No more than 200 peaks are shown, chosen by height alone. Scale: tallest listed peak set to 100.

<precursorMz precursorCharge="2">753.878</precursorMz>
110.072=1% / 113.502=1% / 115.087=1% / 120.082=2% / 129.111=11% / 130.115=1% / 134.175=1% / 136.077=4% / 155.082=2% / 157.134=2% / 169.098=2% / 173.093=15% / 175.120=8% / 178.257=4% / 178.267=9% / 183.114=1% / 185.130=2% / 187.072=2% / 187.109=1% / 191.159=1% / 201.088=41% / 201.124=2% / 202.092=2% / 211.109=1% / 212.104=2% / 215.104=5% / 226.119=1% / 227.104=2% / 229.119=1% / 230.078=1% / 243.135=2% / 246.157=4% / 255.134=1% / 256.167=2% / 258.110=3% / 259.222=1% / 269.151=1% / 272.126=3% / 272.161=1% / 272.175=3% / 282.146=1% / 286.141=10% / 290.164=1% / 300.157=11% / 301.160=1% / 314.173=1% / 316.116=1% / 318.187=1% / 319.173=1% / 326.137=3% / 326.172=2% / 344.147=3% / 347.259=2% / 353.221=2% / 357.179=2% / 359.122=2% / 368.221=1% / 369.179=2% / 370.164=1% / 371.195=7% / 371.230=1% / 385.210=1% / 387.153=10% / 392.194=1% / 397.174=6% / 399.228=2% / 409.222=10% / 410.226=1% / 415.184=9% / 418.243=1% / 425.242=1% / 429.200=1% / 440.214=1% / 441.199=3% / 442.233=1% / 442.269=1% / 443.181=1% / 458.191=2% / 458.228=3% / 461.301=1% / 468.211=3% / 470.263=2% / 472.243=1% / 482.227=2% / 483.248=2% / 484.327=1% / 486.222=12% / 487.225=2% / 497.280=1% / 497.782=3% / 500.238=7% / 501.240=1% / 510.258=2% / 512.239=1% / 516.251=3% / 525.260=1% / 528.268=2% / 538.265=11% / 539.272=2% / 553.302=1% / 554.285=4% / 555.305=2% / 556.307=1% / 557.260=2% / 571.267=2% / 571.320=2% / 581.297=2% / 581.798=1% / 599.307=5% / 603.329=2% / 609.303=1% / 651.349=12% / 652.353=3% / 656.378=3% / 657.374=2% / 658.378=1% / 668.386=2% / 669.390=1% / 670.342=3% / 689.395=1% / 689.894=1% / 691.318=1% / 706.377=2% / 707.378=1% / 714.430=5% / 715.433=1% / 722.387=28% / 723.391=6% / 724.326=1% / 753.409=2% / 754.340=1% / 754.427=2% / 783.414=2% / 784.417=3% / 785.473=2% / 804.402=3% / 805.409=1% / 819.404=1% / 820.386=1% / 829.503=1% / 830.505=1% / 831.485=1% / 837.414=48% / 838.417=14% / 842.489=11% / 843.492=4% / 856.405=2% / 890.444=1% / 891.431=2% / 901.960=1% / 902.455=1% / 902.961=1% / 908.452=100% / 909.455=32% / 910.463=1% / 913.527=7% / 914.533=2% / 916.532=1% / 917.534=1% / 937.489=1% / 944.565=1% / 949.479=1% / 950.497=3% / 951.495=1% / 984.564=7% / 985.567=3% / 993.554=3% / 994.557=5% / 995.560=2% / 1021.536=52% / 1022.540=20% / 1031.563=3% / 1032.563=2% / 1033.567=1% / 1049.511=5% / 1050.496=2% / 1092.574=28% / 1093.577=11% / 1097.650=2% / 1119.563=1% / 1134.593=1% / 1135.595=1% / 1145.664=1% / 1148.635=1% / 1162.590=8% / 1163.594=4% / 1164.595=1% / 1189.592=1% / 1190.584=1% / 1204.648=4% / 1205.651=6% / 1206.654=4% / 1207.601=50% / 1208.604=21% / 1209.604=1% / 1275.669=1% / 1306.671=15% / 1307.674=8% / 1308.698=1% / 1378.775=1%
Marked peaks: 136.077 (immonium Y), 157.134 (int(AL-28)), 173.093 (a2), 175.120 (y1), 185.130 (int(AL)), 187.072 (int(DA)), 187.109 (int(VD-28)), 201.088 (b2), 201.124 (int(EV-28)), 202.092 (b2 13C), 211.109 (int(EV-18)), 215.104 (int(VD)), 229.119 (int(EV)), 243.135 (int(LE)), 246.157 (y2), 256.167 (int(ALA)), 258.110 (int(ADA)), 272.161 (a3), 282.146 (b3-18), 286.141 (int(VDA)), 300.157 (b3), 301.160 (b3 13C), 314.173 (int(ALE)), 326.137 (int(EVD-18)), 344.147 (int(EVD)), 371.195 (int(DALA)), 392.194 (y3-17), 397.174 (b4-18), 399.228 (int(VDAL)), 409.222 (y3), 410.226 (y3 13C), 415.184 (b4), 429.200 (int(DALE)), 458.228 (a5), 468.211 (b5-18), 486.222 (b5), 487.225 (b5 13C), 538.265 (y4), 539.272 (y4 13C), 581.297 (b6-18), 599.307 (b6), 651.349 (y5), 652.353 (y5 13C), 670.342 (b7), 722.387 (y6), 723.391 (y6 13C), 819.404 (y7-18), 820.386 (y7-17), 837.414 (y7), 838.417 (y7 13C), 856.405 (b9), 890.444 (y8-18), 891.431 (y8-17), 908.452 (y8), 909.455 (y8 13C), 910.463 (y8 13C2), 1021.536 (y9), 1022.540 (y9 13C), 1092.574 (y10), 1093.577 (y10 13C), 1189.592 (y11-18), 1207.601 (y11), 1208.604 (y11 13C), 1209.604 (y11 13C2), 1306.671 (y12), 1307.674 (y12 13C)
Likeliest peptide: AEVDALADALEYAR
P(correct): 0.99
Molecular formula: C65H103N17O24
Theoretical neutral mass: 1505.7362 Da
From protein: Cysteine desulfurase (RHE_CH02249, Q2K807)
Position in protein: 396-409
Taxon: Rhizobium etli
Neutral mass: 1505.741 Da

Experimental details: The sample was prepared from Rhizobium etli CFN 42. Conditions of this sample: strain: CFN42; material: bacteroids from root nodules; setting: symbiosis with Phaseolus vulgaris; time: 18 days post-inoculation. The protein sample was treated with trypsin for digestion. The measurements used LTQ as the mass spectrometer and HCD for fragmentation.